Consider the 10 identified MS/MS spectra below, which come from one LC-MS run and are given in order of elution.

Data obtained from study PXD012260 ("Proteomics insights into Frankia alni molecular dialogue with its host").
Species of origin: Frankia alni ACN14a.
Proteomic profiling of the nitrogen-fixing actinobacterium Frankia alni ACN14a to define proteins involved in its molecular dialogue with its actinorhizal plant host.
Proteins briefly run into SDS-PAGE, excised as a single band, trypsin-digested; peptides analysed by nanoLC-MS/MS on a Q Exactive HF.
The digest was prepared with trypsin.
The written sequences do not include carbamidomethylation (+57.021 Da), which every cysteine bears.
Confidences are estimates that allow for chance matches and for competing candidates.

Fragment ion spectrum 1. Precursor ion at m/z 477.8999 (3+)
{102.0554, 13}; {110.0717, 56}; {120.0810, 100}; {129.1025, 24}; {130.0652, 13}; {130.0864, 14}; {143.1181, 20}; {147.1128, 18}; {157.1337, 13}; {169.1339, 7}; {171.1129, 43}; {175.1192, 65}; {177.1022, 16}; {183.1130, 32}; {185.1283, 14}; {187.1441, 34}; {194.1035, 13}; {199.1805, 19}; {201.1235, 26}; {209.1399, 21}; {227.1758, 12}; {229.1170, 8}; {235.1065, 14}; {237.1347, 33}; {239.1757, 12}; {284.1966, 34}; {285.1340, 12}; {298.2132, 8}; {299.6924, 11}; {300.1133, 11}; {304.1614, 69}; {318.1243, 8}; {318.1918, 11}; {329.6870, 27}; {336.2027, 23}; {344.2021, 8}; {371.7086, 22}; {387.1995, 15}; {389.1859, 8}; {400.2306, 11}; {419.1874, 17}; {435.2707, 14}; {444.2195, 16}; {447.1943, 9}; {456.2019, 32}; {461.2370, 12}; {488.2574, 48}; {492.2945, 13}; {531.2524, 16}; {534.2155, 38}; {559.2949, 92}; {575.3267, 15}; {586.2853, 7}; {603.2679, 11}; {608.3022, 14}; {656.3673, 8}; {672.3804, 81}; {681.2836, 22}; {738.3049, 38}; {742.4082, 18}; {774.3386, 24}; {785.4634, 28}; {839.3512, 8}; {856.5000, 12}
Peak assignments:
mz,ion
175.12,y1
304.16,y2
419.19,y3
534.22,y4
681.28,y5
738.30,y6
839.35,y7
237.13,b2
336.20,b3
435.27,b4
492.29,b5
318.19,b3-18
575.33,b6-18
209.14,a2
298.21,internal VVV
102.06,imm E
110.07,imm H
120.08,imm F
Peptide candidates:
1. HVVVGTTGFDDER (0.99)
Formula: C61H94N18O22
Organism: Frankia alni
Residues whose order the peaks leave open: H1-V2
Likely also present: VAILAGQGAR/2 at m/z 478.29, with b2 171.11, b3 284.20, y5 488.26, y6 559.29, y7 672.38, y8 785.46, y9 856.50

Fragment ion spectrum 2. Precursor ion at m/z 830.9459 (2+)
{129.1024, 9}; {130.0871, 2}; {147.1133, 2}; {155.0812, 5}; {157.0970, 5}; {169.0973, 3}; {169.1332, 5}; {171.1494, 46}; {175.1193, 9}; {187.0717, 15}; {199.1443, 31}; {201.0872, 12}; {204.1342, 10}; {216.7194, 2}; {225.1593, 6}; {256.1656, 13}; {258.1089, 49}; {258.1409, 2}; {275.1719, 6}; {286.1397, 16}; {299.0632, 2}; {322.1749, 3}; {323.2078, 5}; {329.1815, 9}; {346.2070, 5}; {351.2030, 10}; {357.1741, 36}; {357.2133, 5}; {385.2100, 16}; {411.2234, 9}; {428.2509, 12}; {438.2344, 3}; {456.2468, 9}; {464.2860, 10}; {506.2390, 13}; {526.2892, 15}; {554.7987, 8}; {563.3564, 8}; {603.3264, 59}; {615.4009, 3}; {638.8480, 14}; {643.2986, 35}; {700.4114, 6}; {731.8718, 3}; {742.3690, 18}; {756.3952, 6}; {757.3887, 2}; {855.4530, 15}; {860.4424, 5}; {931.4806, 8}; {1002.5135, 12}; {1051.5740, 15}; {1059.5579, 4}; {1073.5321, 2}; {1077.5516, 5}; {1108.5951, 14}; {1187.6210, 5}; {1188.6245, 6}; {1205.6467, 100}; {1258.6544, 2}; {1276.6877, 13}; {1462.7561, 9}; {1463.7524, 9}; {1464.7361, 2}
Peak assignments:
mz,ion
147.11,y1
204.13,y2
275.17,y3
346.21,y4
506.24,y5
643.30,y6
742.37,y7
855.45,y8
1051.57,y10
526.29,y10(2+)
1108.60,y11
554.80,y11(2+)
1205.65,y12
603.33,y12(2+)
1276.69,y13
638.85,y13(2+)
1462.76,y15
731.87,y15(2+)
199.14,b2
256.17,b3
385.21,b4
456.25,b5
129.10,y1-18
130.09,y1-17
258.14,y3-17
329.18,y4-17
1188.62,y12-17
438.23,b5-18
171.15,a2
357.21,a4
428.25,a5
155.08,internal PG
157.10,internal VG
169.10,internal AP
187.07,internal GE
201.09,internal EA
258.11,internal GEA
286.14,internal VGE
351.20,internal PGPV
464.29,internal PGPVL
563.36,internal PGPVLV
1463.75,y15 M+1
Peptide candidates:
1. VVGEAPGPVLVHCAAGK (0.99)
Formula: C73H121N21O21S
Organism: Frankia alni
Residues whose order the peaks leave open: P8-V9

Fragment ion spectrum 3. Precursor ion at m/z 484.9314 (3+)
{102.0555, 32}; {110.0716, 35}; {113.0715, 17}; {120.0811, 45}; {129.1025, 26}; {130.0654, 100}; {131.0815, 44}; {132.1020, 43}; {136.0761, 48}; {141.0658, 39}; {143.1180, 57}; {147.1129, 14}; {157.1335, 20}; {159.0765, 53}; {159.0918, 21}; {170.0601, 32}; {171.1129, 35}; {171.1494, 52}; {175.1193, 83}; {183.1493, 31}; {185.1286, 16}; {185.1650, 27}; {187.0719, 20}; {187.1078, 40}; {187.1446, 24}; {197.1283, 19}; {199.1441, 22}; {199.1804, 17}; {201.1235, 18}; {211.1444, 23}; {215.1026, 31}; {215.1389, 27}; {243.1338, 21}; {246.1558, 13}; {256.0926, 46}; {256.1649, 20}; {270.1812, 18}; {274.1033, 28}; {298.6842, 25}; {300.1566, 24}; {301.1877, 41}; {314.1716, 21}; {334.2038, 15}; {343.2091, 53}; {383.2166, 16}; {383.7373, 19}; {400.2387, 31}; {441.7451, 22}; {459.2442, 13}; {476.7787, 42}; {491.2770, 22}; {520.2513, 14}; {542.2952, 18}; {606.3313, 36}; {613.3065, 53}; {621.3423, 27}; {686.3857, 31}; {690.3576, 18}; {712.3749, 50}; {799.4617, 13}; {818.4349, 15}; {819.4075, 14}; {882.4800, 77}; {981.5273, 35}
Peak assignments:
mz,ion
175.12,y1
246.16,y2
383.22,y3
613.31,y5
712.37,y6
882.48,y8
441.75,y8(2+)
491.28,y9(2+)
159.08,b2
274.10,b3
141.07,b2-18
256.09,b3-18
131.08,a2
256.16,internal VVG
270.18,internal VGL
314.17,internal DVV
102.06,imm E
110.07,imm H
Peptide candidates:
1. GTDVVVGLVETHAR (0.99)
Formula: C62H105N19O21
Organism: Frankia alni
Residues whose order the peaks leave open: G1-T2, G7-L8, E10-T11

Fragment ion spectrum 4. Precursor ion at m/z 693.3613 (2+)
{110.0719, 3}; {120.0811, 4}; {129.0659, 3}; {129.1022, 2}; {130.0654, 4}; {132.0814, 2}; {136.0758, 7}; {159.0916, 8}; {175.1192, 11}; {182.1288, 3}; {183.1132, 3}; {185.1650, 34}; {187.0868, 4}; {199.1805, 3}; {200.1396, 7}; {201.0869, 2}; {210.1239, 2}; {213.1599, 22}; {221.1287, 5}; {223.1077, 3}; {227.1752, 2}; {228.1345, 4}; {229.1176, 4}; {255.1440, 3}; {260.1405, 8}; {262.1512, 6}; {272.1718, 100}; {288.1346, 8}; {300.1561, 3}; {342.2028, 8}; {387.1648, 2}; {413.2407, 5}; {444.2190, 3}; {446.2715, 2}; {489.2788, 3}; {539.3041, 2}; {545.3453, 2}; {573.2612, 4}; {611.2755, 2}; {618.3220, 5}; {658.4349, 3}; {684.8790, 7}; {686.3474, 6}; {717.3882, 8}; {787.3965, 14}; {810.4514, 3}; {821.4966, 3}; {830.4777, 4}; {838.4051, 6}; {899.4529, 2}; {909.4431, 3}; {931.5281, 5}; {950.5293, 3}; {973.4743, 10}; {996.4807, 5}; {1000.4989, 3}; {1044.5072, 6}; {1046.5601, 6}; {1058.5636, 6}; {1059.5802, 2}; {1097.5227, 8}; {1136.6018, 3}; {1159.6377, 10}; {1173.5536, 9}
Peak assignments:
mz,ion
175.12,y1
272.17,y2
444.22,y4
573.26,y5
686.35,y6
787.40,y7
973.47,y8
1044.51,y9
1173.55,y10
213.16,b2
342.20,b3
413.24,b4
255.14,y2-17
185.17,a2
201.09,internal EA
229.12,internal VE
260.14,internal WT-28
288.13,internal WT
300.16,internal VEA
387.16,internal EAW
159.09,imm W
Peptide candidates:
1. LVEAWTLEGDPR (0.90)
Formula: C62H96N16O20
Organism: Frankia alni
Residues whose order the peaks leave open: L1-V2, G9-D10

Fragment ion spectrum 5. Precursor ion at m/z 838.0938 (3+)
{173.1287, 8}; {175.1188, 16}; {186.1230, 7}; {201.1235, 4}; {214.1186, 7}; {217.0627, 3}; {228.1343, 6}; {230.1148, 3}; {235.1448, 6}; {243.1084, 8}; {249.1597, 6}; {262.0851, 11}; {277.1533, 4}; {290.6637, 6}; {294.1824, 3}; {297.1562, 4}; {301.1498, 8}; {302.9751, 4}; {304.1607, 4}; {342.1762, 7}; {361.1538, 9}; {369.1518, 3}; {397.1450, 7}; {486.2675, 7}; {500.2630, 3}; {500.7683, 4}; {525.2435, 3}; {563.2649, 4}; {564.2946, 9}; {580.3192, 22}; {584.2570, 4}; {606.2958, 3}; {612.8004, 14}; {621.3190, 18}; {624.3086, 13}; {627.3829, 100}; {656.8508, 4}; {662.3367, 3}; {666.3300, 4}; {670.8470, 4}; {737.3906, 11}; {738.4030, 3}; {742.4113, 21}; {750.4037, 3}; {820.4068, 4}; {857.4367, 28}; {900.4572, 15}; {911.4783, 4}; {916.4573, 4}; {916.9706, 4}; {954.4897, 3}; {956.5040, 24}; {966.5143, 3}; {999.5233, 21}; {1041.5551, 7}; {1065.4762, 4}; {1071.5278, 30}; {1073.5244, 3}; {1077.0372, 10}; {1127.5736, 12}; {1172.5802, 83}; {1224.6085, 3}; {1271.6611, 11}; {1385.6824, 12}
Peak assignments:
mz,ion
175.12,y1
304.16,y2
627.38,y5
742.41,y6
857.44,y7
956.50,y8
1071.53,y9
1172.58,y10
1271.66,y11
1385.68,y12
397.15,b4
525.24,b5
624.31,b6
737.39,b7
900.46,b8
999.52,b9
500.26,b9(2+)
1127.57,b10
564.29,b10(2+)
621.32,b11(2+)
670.85,b12(2+)
606.30,b6-18
1224.61,b11-17
612.80,b11-17(2+)
662.34,b12-17(2+)
369.15,a4
173.13,internal VT-28
186.12,internal NV-28
201.12,internal VT
214.12,internal NV
228.13,internal VQ
243.11,internal QN
249.16,internal LY-28
277.15,internal LY
342.18,internal VQN
500.77,b9(2+) M+1
Peptide candidates:
1. DSGHKVLYVQNVTDVDDPLLER (0.99)
Formula: C109H174N30O38
Organism: Frankia alni
Residues whose order the peaks leave open: D1-H4, P18-L20

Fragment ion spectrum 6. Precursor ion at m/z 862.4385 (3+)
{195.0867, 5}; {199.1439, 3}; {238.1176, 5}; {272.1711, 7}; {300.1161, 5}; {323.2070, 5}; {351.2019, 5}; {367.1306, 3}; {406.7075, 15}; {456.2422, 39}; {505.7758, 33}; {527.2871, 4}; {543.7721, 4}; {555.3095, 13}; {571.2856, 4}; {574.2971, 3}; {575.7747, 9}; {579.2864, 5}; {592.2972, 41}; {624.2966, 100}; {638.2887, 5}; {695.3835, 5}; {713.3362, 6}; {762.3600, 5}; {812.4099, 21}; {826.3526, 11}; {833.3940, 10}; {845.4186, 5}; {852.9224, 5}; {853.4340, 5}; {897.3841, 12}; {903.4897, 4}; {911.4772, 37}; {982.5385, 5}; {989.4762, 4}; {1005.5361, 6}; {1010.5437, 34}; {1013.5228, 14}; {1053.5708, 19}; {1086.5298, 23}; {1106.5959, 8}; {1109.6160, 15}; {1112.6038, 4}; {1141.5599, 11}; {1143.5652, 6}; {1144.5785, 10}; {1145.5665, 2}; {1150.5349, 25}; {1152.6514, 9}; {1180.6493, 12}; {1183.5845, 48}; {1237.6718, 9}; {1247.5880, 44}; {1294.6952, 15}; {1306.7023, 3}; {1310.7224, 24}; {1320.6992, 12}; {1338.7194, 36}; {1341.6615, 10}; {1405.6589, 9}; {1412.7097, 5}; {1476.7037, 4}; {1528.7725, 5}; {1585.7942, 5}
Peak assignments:
mz,ion
638.29,y5
826.35,y7
897.38,y8
1150.53,y11
575.77,y11(2+)
1247.59,y12
624.30,y12(2+)
1405.66,y14
1476.70,y15
713.34,b6
812.41,b7
406.71,b7(2+)
911.48,b8
456.24,b8(2+)
1010.54,b9
505.78,b9(2+)
1109.62,b10
555.31,b10(2+)
1180.65,b11
1237.67,b12
1338.72,b13
574.30,y5-64
762.36,y7-64
833.39,y8-64
989.48,y10-64
1086.53,y11-64
543.77,y11-64(2+)
1183.58,y12-64
592.30,y12-64(2+)
1341.66,y14-64
300.12,b2-17
1320.70,b13-18
1152.65,a11
1310.72,a13
199.14,internal VV
351.20,internal PPGV
Peptide candidates:
1. CRPGELVVVVAGTPPGVAGMTNTM[Oxidation]R (0.85)
2. CRPGELVVVVAGTPPGVAGM[Oxidation]TNTMR (0.10)
These differ only in where the modification sits.
Formula: C108H185N33O34S3
Organism: Frankia alni
Residues whose order the peaks leave open: C1-L6, P15-V17, G19-M20, T21-R25

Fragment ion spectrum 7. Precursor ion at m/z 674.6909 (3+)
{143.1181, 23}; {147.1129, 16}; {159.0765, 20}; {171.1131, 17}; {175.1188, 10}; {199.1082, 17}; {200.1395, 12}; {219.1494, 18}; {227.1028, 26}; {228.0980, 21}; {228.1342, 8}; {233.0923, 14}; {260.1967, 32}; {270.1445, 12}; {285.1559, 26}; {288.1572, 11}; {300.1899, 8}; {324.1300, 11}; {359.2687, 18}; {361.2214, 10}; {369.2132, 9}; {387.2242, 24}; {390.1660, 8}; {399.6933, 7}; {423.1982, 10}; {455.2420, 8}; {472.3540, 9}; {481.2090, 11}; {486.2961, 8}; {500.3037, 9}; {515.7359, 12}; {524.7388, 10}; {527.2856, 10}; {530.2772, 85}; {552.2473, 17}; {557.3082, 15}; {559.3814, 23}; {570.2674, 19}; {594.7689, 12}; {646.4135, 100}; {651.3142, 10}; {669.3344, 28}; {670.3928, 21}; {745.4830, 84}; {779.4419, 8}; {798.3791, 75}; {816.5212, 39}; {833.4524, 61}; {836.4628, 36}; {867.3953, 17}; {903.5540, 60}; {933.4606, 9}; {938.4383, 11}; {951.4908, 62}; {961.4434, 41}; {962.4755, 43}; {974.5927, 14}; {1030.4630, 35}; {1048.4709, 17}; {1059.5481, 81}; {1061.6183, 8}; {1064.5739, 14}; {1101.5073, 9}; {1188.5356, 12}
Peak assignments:
mz,ion
147.11,y1
260.20,y2
359.27,y3
472.35,y4
559.38,y5
646.41,y6
745.48,y7
816.52,y8
903.55,y9
974.59,y10
1061.62,y11
455.24,b4
570.27,b5
669.33,b6
798.38,b7
399.69,b7(2+)
961.44,b8
1048.47,b9
524.74,b9(2+)
1030.46,b9-18
515.74,b9-18(2+)
1101.51,b10-18
1188.54,b11-18
594.77,b11-18(2+)
219.15,a2
159.08,internal SA
270.14,internal SSL-18
288.16,internal SSL
300.19,internal SLV
324.13,internal AHD
387.22,internal VSSL
423.20,internal VAHD
Peptide candidates:
1. FVAHDVEYSASAVSSLVLK (0.99)
Formula: C92H144N22O29
Organism: Frankia alni
Residues whose order the peaks leave open: F1-H4
Likely also present: GLNLDGGTFISVR/2 at m/z 674.86, with b2 171.11, y1 175.12, b3 285.16, y3 361.22, y7 779.44, y8 836.46, y9 951.49, y10 1064.57

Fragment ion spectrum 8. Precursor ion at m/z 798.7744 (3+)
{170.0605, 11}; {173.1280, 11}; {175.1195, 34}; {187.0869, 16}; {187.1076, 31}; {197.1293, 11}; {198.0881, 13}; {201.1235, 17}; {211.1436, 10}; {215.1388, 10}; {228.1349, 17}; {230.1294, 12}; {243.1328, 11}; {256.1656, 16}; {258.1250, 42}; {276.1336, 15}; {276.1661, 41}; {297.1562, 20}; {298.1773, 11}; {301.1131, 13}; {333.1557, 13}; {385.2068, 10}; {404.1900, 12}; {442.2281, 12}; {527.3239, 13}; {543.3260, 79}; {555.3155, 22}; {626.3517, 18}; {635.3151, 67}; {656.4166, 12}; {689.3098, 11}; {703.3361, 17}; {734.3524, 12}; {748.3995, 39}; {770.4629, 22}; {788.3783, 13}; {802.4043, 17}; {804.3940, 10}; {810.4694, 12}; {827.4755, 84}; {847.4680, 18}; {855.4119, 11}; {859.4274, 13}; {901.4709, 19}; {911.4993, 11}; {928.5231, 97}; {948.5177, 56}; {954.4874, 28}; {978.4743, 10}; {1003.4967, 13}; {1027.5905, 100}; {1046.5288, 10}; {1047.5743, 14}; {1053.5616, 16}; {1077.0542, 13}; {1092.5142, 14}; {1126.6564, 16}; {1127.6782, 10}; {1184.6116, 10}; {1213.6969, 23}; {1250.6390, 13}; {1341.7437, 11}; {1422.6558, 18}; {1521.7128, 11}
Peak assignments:
mz,ion
175.12,y1
543.33,y5
656.42,y6
770.46,y7
827.48,y8
928.52,y9
1027.59,y10
1126.66,y11
1213.70,y12
1341.74,y13
256.17,b3
385.21,b4
442.23,b5
555.32,b6
626.35,b7
855.41,b10
954.49,b11
1053.56,b12
911.50,y9-17
847.47,y17-18(2+)
1250.64,b14-18
527.32,a6
173.13,internal VT-28
187.11,internal SV
201.12,internal VT
211.14,internal LP
215.14,internal LE-28
228.13,internal VQ
243.13,internal LE
298.18,internal LPS
301.11,internal AGDG
Peptide candidates:
1. AALEGLAGDGVVQSVVTGNLPSLAR (0.99)
Formula: C103H176N30O35
Organism: Frankia alni
Residues whose order the peaks leave open: A1-L3, G8-G10, P21-A24
Likely also present: TTLACFGAGVGGADAVTVLPFDTR/3 at m/z 799.40, with y2 276.17, y5 635.32, y6 748.40, y8 948.52, b10 978.47, b12 1092.51

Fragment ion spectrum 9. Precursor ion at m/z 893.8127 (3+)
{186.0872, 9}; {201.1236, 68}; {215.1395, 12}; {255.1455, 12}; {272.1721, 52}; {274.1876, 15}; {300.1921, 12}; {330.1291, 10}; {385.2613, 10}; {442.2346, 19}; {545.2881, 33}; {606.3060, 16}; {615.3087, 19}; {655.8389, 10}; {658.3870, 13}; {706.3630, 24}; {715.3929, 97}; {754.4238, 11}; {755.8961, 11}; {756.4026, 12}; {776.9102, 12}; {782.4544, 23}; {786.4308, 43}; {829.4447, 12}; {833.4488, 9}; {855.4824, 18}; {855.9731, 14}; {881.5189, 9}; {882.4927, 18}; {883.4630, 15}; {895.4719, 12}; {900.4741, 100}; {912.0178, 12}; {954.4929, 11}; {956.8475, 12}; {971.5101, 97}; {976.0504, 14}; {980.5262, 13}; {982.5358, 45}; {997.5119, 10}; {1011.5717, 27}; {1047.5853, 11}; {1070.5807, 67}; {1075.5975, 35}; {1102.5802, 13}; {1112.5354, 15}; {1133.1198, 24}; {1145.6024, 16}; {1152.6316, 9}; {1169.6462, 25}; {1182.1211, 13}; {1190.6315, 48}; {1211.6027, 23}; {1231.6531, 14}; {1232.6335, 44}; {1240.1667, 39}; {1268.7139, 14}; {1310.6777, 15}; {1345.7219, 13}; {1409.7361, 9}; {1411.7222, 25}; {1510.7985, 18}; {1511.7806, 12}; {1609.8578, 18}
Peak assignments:
mz,ion
272.17,y2
545.29,y4
715.39,y6
786.43,y7
900.47,y8
971.51,y9
1070.58,y10
1169.65,y11
1268.71,y12
855.48,y16(2+)
912.02,y17(2+)
976.05,y18(2+)
1011.57,y19(2+)
1075.60,y21(2+)
1133.12,y22(2+)
1190.63,y23(2+)
1240.17,y24(2+)
201.12,b2
300.19,b3
1411.72,b14
706.36,b14(2+)
1510.80,b15
755.90,b15(2+)
1609.86,b16
255.15,y2-17
954.49,y9-17
1152.63,y11-17
1182.12,y23-17(2+)
1231.65,y24-17(2+)
186.09,internal AN
330.13,internal VDD
756.40,b15(2+) M+1
Peptide candidates:
1. SIVDDGAAQLGRLDVVVANAGICIPR (0.99)
Formula: C114H195N35O37S
Organism: Frankia alni
Residues whose order the peaks leave open: S1-I2, G6-A7, G11-D14, G21-I22, C23-I24, P25-R26

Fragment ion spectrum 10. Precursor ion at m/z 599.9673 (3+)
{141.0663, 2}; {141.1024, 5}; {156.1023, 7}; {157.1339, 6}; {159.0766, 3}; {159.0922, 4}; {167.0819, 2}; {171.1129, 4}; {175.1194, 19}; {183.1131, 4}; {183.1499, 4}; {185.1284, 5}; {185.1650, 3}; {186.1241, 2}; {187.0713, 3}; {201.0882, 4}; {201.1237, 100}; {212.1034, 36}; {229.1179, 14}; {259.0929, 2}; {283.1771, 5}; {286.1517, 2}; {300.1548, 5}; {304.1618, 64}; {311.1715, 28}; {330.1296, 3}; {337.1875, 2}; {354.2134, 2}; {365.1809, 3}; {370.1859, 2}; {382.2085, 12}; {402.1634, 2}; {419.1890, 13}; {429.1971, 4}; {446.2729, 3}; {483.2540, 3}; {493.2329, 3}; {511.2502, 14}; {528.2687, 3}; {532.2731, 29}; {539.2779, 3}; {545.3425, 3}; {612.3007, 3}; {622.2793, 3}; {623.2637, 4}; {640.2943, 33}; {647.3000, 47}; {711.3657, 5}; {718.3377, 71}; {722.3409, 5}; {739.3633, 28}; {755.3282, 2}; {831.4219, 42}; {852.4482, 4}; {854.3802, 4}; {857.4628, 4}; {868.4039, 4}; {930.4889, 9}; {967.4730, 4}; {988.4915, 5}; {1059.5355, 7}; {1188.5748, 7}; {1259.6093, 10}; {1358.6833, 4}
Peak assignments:
mz,ion
175.12,y1
304.16,y2
419.19,y3
532.27,y4
647.30,y5
718.34,y6
831.42,y7
930.49,y8
1059.54,y9
1188.57,y10
1259.61,y11
1358.68,y12
229.12,b2
539.28,b5
739.36,b7
868.40,b8
967.47,b9
286.15,y2-18
402.16,y3-17
722.34,b7-17
201.12,a2
711.37,a7
157.13,internal LA-28
159.08,internal AD-28
171.11,internal VA
185.13,internal LA
187.07,internal AD
201.09,internal AE
212.10,internal PN
259.09,internal EE
300.15,internal VAE
311.17,internal PNV
330.13,internal AEE
382.21,internal PNVA
429.20,internal VAEE
511.25,internal PNVAE
640.29,internal PNVAEE
Peptide candidates:
1. DIPNVAEEVLADLDER (0.99)
Formula: C76H124N20O30
Organism: Frankia alni
Residues whose order the peaks leave open: D1-I2, P3-N4